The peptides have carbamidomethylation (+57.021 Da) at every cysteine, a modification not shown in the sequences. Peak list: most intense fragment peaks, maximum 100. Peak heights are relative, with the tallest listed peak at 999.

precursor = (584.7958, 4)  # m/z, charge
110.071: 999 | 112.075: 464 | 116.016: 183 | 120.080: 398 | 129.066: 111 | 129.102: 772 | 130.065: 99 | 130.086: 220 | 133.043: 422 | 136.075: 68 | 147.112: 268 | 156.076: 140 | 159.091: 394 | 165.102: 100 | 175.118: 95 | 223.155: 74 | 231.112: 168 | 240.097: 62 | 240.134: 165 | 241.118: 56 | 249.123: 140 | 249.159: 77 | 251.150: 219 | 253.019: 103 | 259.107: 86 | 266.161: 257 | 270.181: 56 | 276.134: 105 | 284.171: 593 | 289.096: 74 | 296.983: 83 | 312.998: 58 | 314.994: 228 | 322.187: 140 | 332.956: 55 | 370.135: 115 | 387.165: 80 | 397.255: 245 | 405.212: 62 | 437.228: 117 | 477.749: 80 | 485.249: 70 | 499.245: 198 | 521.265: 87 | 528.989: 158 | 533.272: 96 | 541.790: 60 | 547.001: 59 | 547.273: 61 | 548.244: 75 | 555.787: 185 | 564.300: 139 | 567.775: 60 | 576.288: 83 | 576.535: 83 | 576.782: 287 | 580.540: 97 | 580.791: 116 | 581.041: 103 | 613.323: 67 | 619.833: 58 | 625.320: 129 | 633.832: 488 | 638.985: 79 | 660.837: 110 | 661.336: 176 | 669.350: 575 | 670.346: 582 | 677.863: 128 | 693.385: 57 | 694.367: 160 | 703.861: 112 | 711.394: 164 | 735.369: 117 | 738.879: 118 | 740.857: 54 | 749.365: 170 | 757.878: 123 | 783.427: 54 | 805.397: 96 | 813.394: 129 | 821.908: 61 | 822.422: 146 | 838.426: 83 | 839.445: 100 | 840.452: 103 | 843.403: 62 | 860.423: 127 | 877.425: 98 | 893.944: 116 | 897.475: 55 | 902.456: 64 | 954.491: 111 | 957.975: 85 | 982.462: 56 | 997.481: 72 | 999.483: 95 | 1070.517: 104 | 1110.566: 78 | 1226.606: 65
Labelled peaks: 147.112 -> y1 | 284.171 -> y2 | 397.255 -> y3 | 711.394 -> y5 | 839.445 -> y6 | 999.483 -> y7 | 1070.517 -> y8 | 1226.606 -> y9 | 670.346 -> y10^2 | 738.879 -> y11^2 | 838.426 -> y13^2 | 902.456 -> y14^2 | 405.212 -> b3 | 533.272 -> b4 | 661.336 -> b5 | 860.423 -> b7 | 997.481 -> b8 | 499.245 -> b8^2 | 1110.566 -> b9 | 555.787 -> b9^2 | 633.832 -> b10^2 | 669.350 -> b11^2 | 749.365 -> b12^2 | 813.394 -> b13^2 | 877.425 -> b14^2 | 129.102 -> y1-H2O | 130.086 -> y1-NH3 | 266.161 -> y2-H2O | 694.367 -> y5-NH3 | 822.422 -> y6-NH3 | 982.462 -> y7-NH3 | 893.944 -> y14-NH3^2 | 957.975 -> y15-NH3^2 | 240.134 -> b2-H2O | 241.118 -> b2-NH3 | 843.403 -> b7-NH3 | 547.273 -> b9-NH3^2 | 625.320 -> b10-NH3^2 | 660.837 -> b11-NH3^2 | 740.857 -> b12-NH3^2 | 580.540 -> prec-NH3^4 | 223.155 -> HL-CO internal | 251.150 -> HL internal | 276.134 -> FQ internal | 289.096 -> CQ internal | 437.228 -> WLH internal | 110.071 -> H immonium | 120.080 -> F immonium | 133.043 -> C(cam) immonium | 159.091 -> W immonium | 580.791 -> prec-NH3^4 iso1 | 581.041 -> prec-NH3^4 iso2
Putative peptide: KEFQQAQHLRACQQWLHK 0.90
Chemical formula: C103H158N34O27S | Precursor mass error: -9.2 ppm | Backbone bonds with an ion: 14 of 17 | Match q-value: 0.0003
Likely co-fragmented peptide: ESGGGLGGMLHR, 2+, precursor 585.79. Ions: 175.118 -> y1 | 613.323 -> y5 | 783.427 -> y7 | 840.452 -> y8 | 897.475 -> y9 | 954.491 -> y10

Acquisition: Experimental condition: organism: Brassica napus; material: rapeseed protein isolate; extract: alkaline extraction, acid precipitation, soluble at pH 7.2, ultrafiltration 3 kDa. Proteins were cut into peptides with trypsin. The fragmentation method was HCD, and the measurements were made on Orbitrap Exploris 480.